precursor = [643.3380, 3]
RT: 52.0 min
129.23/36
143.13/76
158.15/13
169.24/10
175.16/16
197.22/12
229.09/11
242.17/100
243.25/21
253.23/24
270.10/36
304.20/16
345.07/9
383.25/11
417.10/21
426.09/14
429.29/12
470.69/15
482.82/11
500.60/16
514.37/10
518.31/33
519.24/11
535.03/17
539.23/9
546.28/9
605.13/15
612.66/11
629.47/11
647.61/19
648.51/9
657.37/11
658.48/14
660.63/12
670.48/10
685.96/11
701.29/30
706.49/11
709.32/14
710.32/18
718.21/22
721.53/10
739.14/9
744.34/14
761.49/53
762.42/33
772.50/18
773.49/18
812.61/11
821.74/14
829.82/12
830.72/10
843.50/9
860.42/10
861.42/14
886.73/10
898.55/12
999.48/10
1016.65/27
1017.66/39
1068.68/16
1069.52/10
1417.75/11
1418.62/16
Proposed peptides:
#1 [Carbamidomethyl]-LVLKPSDEEVNETLER: moderate, 65%
Observed mass: 1926.992 Da
Peak identities:
a2 242.17
a1 143.13
y6 761.49
b2 270.10
y4 518.31
y6+i 762.42
y3 417.10
y5 647.61
b9^2 535.03
b9 1068.68
y1 175.16
y2 304.20
b8^2 470.69
y6-NH3 744.34
y12^2 709.32
y1-NH3 158.15
y14^2 829.82
y12 1417.75
b3 383.25
y4+i 519.24
b9+i 1069.52
y7 860.42
y5+i 648.51
y7-NH3 843.50

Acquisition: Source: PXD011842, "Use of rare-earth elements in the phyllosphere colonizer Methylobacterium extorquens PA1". The sample derives from Methylorubrum extorquens PA1. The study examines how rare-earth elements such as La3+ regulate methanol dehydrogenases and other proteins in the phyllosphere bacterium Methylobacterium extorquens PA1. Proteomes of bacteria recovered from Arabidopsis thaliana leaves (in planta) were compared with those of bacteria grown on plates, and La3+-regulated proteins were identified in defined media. Recorded for this sample: strain: PA1; material: bacterial cells. The sample was digested using trypsin. Acquisition details: instrument Orbitrap Fusion, fragmentation HCD. Expect fragment mass errors of up to 0.5 m/z.